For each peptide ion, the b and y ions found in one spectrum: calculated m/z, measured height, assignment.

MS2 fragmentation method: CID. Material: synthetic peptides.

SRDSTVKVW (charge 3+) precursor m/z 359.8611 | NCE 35
180.087	1	b3^2
205.097	8	y1
216.634	1	y3^2
223.603	4	b4^2
244.140	4	b2
266.168	35	y4^2
274.127	63	b5^2
304.166	4	y2
316.692	18	y5^2
323.661	24	b6^2
360.208	1	y6^2
387.709	2	b7^2
432.261	65	y3
437.243	21	b8^2
446.199	19	b4
531.329	100	y4
547.247	18	b5
632.377	4	y5
646.315	2	b6
719.409	1	y6
774.410	1	b7
834.436	1	y7

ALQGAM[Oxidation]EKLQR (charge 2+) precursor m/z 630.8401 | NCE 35
175.119	1	y1
185.128	4	b2
303.178	21	y2
313.187	9	b3
337.203	1	y5^2
370.208	5	b4
410.721	3	y6^2
416.262	46	y3
423.213	2	b8^2
441.246	7	b5
446.239	4	y7^2
474.750	33	y8^2
538.779	72	y9^2
543.784	2	b10^2
544.357	47	y4
588.281	7	b6
595.322	36	y10^2
673.399	30	y5
717.324	11	b7
820.435	35	y6
845.419	10	b8
891.472	19	y7
948.493	100	y8
958.503	13	b9
1076.552	18	y9
1086.561	17	b10

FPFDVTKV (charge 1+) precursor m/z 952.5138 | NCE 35
347.229	3	y3
392.197	3	b3
446.297	7	y4
507.224	23	b4
561.324	21	y5
606.292	40	b5
707.340	26	b6
708.393	8	y6
805.445	6	y7
835.435	100	b7

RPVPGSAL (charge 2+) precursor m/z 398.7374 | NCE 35
132.102	23	y1
203.139	12	y2
254.156	34	b5^2
254.161	34	b2
290.171	1	y3
297.672	1	b6^2
333.190	29	b7^2
347.193	1	y4
353.230	64	b3
444.245	65	y5
450.282	1	b4
507.304	3	b5
543.314	32	y6
594.336	22	b6
640.366	1	y7
665.373	100	b7

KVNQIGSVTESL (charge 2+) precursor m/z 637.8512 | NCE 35
219.134	28	y2
228.171	2	b2
342.214	6	b3
348.177	9	y3
364.208	1	b7^2
449.224	40	y4
464.267	4	b9^2
470.272	16	b4
528.788	16	b10^2
548.293	14	y5
572.304	84	b11^2
583.356	100	b5
640.378	1	b6
692.346	67	y7
727.410	20	b7
805.430	28	y8
826.478	91	b8
927.526	32	b9
933.489	7	y9
1047.532	7	y10
1056.568	69	b10
1143.600	5	b11